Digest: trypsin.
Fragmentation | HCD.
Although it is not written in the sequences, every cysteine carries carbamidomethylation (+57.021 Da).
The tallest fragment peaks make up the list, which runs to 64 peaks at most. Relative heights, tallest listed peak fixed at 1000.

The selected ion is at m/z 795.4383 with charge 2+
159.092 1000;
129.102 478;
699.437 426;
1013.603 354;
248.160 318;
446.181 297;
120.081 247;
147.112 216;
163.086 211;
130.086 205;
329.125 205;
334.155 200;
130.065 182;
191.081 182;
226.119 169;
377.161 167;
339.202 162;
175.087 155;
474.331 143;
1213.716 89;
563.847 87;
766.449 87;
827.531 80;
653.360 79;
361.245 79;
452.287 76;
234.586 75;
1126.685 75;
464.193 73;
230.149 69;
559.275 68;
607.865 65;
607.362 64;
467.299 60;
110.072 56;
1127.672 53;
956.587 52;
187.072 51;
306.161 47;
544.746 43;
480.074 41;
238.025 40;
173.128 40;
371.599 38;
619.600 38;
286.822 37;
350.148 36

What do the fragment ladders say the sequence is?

The precursor is at m/z 795.4383, its charge is 2+, and its neutral mass is 1588.862 Da.

Reading from the C-terminal end, the y series starts at water plus a proton (19.018):
y1 147.112: +128.094 = K
y2 248.160: +101.048 = T
y3 361.245: +113.085 = L/I
y4 474.331: +113.086 = L/I
y6 699.437: +225.106 = perhaps P + Q (order unknown)
y7 827.531: +128.094 = K
y8 956.587: +129.056 = E
y9 1013.603: +57.016 = G
y10 1126.685: +113.082 = L/I
y11 1213.716: +87.031 = S
Remainder from the last y ion to MH+: 376.15 = an unassigned stretch

b-ion series, N-terminus onward, starting at 1.007 (a proton):
b1 191.081: +190.074 = F with the terminal +43.01
b2 377.161: +186.080 = W
b3 464.193: +87.032 = S

Partial sequence: [+43.0058]-FWSLGEK[225.106]LLTK. L stands for leucine or isoleucine, which have the same mass.

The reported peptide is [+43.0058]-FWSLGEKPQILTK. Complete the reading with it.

- PQ: calculated 225.111, observed 225.106
Peptide mass: 1588.861 Da (calculated).

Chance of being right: 0.99
Peak assignments:
m/z 159.092: Imm-W
m/z 129.102: y(1)-H2O+
m/z 699.437: y(6)+
m/z 1013.603: y(9)+
m/z 248.160: y(2)+
m/z 446.181: b(3)-H2O+
m/z 120.081: Imm-F
m/z 147.112: y(1)+
m/z 163.086: a(1)+
m/z 130.086: y(1)-NH3+
m/z 191.081: b(1)+
m/z 226.119: int PQ
m/z 377.161: b(2)+
m/z 339.202: int PQI
m/z 474.331: y(4)+
m/z 1213.716: y(11)+
m/z 563.847: y(10)++
m/z 827.531: y(7)+
m/z 361.245: y(3)+
m/z 452.287: int PQIL
m/z 1126.685: y(10)+
m/z 464.193: b(3)+
m/z 230.149: y(2)-H2O+
m/z 559.275: b(4)-H2O+
m/z 607.865: y(11)++ 13C
m/z 607.362: y(11)++
m/z 467.299: int KPQI
m/z 956.587: y(8)+
m/z 187.072: int GE